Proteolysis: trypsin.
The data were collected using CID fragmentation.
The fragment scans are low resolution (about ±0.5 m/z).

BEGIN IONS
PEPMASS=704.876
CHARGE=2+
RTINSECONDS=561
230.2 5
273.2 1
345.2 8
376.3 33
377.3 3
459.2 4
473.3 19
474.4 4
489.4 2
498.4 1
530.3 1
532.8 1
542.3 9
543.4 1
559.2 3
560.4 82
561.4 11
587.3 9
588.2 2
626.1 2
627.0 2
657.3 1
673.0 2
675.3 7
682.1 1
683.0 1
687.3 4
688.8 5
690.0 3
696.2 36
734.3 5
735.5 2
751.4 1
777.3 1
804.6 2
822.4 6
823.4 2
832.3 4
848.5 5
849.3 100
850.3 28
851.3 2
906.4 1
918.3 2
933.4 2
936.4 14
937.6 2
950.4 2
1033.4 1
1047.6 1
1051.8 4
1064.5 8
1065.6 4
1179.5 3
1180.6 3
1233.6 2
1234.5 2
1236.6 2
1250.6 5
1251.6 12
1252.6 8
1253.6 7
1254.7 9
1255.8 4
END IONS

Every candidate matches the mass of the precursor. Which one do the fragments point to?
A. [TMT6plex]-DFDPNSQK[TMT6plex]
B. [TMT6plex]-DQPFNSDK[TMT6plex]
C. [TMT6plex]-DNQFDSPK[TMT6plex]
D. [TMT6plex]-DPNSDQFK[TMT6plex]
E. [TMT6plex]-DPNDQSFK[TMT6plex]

C; [TMT6plex]-DNQFDSPK[TMT6plex].

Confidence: 99%
Identified fragments:
345.2	b1
376.3	y1
377.3	y1 M+1
459.2	b2
473.3	y2
474.4	y2 M+1
542.3	y3-H2O
559.2	a3
560.4	y3
561.4	y3 M+1
587.3	b3
588.2	b3 M+1
675.3	y4
696.2	parent-H2O(2+)
734.3	b4
735.5	b4 M+1
822.4	y5
823.4	y5 M+1
832.3	b5-NH3
849.3	b5
850.3	b5 M+1
918.3	b6-H2O
936.4	b6
937.6	b6 M+1
950.4	y6
1064.5	y7
1065.6	y7 M+1